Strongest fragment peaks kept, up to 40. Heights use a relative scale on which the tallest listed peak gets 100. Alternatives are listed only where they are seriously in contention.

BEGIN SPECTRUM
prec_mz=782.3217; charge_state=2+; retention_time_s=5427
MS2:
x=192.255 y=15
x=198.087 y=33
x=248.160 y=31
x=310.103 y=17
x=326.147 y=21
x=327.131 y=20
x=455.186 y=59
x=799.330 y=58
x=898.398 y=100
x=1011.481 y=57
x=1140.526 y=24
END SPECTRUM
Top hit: AGS(ph)QEIVC(cam)DEFTK
Probability: 99%
Other contenders: none found
Modifications: phosphorylation on S3 and carbamidomethylation on C8
Elemental formula: C62H99N16O27PS
Precursor mass error: -2.3 ppm
Intensity explained: 88%
From protein: Putative diacylglycerol kinase K06A1.6 (dgk-5, Q10024)
Location: 69-81
Species: Caenorhabditis elegans
Neutral mass: 1562.629 Da
Stretches of unproven order: A1-Q4, C8-F11, T12-K13
Identified fragments: 248.160 [y(2) +TK]; 799.330 [y(6)]; 898.398 [y(7) +V]; 1011.481 [y(8) +I]; 1140.526 [y(9) +E]; 198.087 [b(3)-H3PO4]; 326.147 [b(4)-H3PO4]; 455.186 [b(5)-H3PO4]

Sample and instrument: The sample analysed here came from Caenorhabditis elegans. Sample conditions: material: whole animals, neuronal proteins labelled by TurboID; genotype: pkc-1(nj3) loss of function; pan-neuronal TurboID; time: young adult; extract: streptavidin-enriched proteins, phosphopeptides. The enzyme used for digestion was trypsin. Fragmentation by HCD; spectra measured on Q Exactive HF.